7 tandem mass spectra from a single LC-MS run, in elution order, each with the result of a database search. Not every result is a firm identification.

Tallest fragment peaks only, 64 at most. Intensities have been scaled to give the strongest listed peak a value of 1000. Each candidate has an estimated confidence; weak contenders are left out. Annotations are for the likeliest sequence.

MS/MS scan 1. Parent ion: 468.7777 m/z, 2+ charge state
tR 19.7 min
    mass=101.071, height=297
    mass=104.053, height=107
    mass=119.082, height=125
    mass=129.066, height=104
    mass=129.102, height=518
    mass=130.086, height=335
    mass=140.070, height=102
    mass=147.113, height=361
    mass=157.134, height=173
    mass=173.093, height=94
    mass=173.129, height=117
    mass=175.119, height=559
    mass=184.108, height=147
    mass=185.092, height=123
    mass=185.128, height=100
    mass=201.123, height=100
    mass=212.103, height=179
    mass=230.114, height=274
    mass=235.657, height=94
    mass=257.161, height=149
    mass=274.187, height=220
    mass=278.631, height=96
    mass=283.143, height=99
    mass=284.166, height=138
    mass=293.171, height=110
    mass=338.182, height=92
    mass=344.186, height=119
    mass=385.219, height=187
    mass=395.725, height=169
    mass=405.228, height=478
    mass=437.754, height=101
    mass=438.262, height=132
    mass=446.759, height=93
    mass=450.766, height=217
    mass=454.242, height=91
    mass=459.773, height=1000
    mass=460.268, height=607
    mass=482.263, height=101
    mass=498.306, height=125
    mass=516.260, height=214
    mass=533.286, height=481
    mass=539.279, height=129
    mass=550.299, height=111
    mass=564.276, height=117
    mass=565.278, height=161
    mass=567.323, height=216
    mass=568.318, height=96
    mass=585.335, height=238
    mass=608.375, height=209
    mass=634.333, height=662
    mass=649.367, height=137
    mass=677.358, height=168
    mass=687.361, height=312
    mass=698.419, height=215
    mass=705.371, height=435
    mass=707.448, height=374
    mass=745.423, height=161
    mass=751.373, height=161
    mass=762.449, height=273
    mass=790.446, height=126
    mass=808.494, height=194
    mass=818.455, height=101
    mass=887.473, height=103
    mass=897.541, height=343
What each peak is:
| m/z | ion |
|---|---|
| 147.11 | y1 +K |
| 707.45 | y6 |
| 808.49 | y7 +T |
| 230.11 | b2 +QT |
| 677.36 | b6 |
| 790.45 | b7 +L |
| 395.73 | b7^2 |
| 129.10 | y1-18 |
| 130.09 | y1-17 |
| 212.10 | b2-18 |
| 101.07 | a1 |
| 649.37 | a6 |
| 762.45 | a7 |
| 459.77 | precursor-18^2 |
| 460.27 | precursor-17^2 |
Peptide candidates:
1) QTKATFLK, probability 95%

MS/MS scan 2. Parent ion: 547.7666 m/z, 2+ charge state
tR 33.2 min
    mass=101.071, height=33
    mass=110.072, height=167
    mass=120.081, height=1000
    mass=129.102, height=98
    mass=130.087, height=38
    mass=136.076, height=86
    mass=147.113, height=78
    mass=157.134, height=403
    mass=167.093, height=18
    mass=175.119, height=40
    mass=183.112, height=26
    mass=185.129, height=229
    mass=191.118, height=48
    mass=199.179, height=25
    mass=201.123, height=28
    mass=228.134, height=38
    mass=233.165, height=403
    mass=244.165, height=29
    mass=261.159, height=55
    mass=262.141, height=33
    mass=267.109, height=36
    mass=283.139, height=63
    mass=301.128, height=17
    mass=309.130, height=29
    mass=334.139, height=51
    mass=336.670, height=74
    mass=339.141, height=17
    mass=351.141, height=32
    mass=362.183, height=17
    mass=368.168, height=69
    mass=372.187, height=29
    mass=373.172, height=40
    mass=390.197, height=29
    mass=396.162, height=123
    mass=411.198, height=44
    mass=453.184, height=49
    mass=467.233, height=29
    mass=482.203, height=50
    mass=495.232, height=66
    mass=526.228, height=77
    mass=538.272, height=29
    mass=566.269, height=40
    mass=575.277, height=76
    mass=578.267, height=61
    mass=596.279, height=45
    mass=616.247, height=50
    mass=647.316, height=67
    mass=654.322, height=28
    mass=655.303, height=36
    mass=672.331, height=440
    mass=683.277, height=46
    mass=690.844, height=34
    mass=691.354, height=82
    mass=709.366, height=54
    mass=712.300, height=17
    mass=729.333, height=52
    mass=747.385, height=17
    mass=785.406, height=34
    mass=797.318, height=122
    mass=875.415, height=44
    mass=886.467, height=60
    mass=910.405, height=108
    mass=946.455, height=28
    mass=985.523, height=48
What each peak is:
| m/z | ion |
|---|---|
| 482.20 | y3 +HYY |
| 683.28 | y5 +NS |
| 797.32 | y6 +N |
| 910.41 | y7 +L |
| 185.13 | b2 +AL |
| 157.13 | a2 |
| 339.14 | int. NSH |
| 453.18 | int. NNSH |
| 110.07 | H immonium |
| 136.08 | Y immonium |
Peptide candidates:
1) ALLNNSHYY, probability 65%

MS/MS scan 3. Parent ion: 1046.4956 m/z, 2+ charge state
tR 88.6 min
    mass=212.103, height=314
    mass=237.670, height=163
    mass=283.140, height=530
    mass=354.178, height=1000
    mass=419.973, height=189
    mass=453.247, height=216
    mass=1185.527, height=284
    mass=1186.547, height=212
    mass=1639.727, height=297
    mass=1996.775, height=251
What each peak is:
| m/z | ion |
|---|---|
| 1185.53 | y11 |
| 1639.73 | y15 |
| 212.10 | b2 +PN |
| 283.14 | b3 +A |
| 354.18 | b4 +A |
| 453.25 | b5 +V |
Peptide candidates:
1) PNAAVPDEIPPLEGDEDASR, probability 90%

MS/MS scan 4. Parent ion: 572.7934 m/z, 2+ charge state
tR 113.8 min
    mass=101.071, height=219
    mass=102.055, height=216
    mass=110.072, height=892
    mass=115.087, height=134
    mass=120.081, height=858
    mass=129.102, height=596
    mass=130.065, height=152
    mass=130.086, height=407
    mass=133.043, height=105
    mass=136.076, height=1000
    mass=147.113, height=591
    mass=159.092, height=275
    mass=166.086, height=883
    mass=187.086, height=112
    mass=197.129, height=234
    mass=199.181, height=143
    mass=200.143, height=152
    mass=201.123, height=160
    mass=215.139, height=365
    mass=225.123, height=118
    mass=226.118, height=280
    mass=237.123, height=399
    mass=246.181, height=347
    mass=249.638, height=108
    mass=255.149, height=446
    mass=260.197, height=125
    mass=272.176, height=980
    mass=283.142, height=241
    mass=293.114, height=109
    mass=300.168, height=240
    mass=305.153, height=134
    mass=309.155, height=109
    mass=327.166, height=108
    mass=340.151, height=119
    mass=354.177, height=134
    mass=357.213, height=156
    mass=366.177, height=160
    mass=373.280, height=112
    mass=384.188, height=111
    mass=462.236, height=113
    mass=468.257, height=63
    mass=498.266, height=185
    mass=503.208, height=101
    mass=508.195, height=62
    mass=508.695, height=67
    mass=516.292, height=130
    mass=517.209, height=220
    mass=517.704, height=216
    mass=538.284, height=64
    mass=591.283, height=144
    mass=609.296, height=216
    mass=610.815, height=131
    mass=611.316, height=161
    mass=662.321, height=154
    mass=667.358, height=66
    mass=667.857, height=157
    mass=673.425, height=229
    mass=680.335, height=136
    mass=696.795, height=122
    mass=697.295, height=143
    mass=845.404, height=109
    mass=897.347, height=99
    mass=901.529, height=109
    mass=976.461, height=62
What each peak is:
| m/z | ion |
|---|---|
| 166.09 | y1 +F |
| 237.12 | y2 +A |
| 462.24 | y4 +PQ |
| 845.40 | y9 |
| 300.17 | b2 +WL |
| 468.26 | b4 +PA |
| 272.18 | a2 |
| 226.12 | int. PAG |
| 327.17 | int. PAGT |
| 354.18 | int. GPQA |
| 384.19 | int. TGPQ |
| 101.07 | Q immonium |
| 120.08 | F immonium |
| 159.09 | W immonium |
Peptide candidates:
1) WLPAGTGPQAF, probability 80%

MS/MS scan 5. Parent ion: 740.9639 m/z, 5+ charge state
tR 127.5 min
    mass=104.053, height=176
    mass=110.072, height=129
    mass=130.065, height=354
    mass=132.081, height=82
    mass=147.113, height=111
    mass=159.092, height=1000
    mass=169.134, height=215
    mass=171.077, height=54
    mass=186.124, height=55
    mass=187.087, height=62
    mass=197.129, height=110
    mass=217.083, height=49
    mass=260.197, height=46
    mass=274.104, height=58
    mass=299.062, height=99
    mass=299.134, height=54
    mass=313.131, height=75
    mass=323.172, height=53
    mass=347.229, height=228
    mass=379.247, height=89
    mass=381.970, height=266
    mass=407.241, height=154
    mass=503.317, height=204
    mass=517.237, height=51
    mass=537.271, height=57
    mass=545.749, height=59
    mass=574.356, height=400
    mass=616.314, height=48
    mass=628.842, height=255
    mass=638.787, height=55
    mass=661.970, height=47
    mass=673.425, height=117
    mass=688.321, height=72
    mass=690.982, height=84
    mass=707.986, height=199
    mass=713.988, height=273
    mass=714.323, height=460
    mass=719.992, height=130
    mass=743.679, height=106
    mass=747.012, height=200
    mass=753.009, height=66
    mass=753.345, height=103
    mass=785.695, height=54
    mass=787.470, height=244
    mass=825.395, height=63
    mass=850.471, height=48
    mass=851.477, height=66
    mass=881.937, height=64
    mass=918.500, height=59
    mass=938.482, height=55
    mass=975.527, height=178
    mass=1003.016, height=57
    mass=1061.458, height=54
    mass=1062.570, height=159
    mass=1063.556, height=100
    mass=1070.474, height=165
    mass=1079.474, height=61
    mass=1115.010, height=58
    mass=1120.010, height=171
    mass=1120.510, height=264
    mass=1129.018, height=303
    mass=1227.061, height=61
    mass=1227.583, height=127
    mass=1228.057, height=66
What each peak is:
| m/z | ion |
|---|---|
| 147.11 | y1 +K |
| 260.20 | y2 +L |
| 347.23 | y3 +S |
| 503.32 | y5 +GV |
| 574.36 | y6 +A |
| 673.43 | y7 +V |
| 787.47 | y8 +N |
| 918.50 | y9 +M |
| 975.53 | y10 +G |
| 1062.57 | y11 +S |
| 407.24 | b4 |
| 638.79 | b11^2 |
| 688.32 | b12^2 +V |
| 661.97 | b18^3 |
| 690.98 | b19^3 +S |
| 1079.47 | b20^2 +S |
| 719.99 | b20^3 |
| 1129.02 | b21^2 +V |
| 753.01 | b21^3 |
| 616.31 | y12-17^2 |
| 1070.47 | b20-18^2 |
| 1120.01 | b21-18^2 |
| 379.25 | a4 |
| 169.13 | int. VP-28 |
| 197.13 | int. VP |
| 104.05 | M immonium |
| 110.07 | H immonium |
| 159.09 | W immonium |
| 753.35 | b21^3 M+1 |
| 1120.51 | b21-18^2 M+1 |
Peptide candidates:
1) LGVHPLSC(+57.02)HGW(+31.99)VLGEHGDSSVPVWSGMNVAGVSLK, probability 70%

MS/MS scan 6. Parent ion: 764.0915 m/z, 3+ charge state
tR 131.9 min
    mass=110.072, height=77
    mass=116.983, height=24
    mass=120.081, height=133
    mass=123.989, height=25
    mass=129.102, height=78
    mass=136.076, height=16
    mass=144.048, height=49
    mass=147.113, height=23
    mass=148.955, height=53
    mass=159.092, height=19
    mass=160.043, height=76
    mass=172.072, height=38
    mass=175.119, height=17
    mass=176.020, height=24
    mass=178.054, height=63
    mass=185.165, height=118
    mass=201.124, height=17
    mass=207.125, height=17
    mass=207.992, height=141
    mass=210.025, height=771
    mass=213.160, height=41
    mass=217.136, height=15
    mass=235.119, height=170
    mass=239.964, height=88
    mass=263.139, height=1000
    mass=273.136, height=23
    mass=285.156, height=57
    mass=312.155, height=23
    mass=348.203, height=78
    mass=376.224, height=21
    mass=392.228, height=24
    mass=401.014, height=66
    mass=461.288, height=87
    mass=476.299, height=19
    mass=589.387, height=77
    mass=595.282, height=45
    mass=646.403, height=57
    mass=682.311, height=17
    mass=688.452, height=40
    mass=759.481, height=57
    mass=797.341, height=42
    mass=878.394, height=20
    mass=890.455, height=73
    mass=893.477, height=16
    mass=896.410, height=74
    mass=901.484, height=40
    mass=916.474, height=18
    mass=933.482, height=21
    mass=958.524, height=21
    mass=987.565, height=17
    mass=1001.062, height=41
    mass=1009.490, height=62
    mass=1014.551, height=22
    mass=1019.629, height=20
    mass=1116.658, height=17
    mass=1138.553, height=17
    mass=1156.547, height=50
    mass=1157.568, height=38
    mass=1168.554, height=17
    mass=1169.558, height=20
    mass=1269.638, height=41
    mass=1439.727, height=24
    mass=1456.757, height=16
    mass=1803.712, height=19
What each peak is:
| m/z | ion |
|---|---|
| 263.14 | y2 +PF |
| 376.22 | y3 +I |
| 595.28 | b5 |
| 682.31 | b6 +S |
| 797.34 | b7 +D |
| 896.41 | b8 +V |
| 1009.49 | b9 +L |
| 1156.55 | b10 +F |
| 1269.64 | b11 +L |
| 1439.73 | b13 +AV |
| 901.48 | b16^2 +KPH |
| 1014.55 | b18^2 +II |
| 312.16 | b3-18 |
| 878.39 | b8-18 |
| 1138.55 | b10-18 |
| 348.20 | int. PHI |
| 461.29 | int. PHII |
| 476.30 | int. KPHI |
| 110.07 | H immonium |
| 120.08 | F immonium |
Peptide candidates:
1) ETVQHSDVLFLAVKPHIIPF, probability 99%

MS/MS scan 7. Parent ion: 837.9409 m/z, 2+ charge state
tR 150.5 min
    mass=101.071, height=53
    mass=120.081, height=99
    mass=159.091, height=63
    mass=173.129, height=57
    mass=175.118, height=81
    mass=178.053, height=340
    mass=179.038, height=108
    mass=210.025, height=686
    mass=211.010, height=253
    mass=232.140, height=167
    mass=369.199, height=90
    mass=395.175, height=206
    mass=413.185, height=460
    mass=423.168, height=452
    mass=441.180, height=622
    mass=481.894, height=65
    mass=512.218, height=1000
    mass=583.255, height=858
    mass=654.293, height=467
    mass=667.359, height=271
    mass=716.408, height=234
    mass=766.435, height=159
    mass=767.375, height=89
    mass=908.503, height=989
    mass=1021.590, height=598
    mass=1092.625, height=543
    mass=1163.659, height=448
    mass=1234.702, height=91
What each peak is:
| m/z | ion |
|---|---|
| 175.12 | y1 +R |
| 232.14 | y2 +G |
| 369.20 | y3 +H |
| 667.36 | y6 +NAL |
| 766.44 | y7 +V |
| 908.50 | y9 +AA |
| 1021.59 | y10 +I |
| 1092.63 | y11 +A |
| 1163.66 | y12 +A |
| 1234.70 | y13 +A |
| 441.18 | b4 |
| 512.22 | b5 +A |
| 583.26 | b6 +A |
| 654.29 | b7 +A |
| 767.38 | b8 +I |
| 423.17 | b4-18 |
| 413.19 | a4 |
Peptide candidates:
1) C(+39.99)PSIAAAIAAVNALHGR, probability 70%

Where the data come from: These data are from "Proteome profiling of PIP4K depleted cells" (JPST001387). The material is from Homo sapiens. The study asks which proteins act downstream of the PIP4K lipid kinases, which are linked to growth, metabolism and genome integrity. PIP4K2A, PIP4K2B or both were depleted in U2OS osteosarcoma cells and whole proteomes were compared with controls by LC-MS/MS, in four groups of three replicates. The sample: strain: U2OS; material: cells. The peptides result from digestion with trypsin. Instrument: Q Exactive.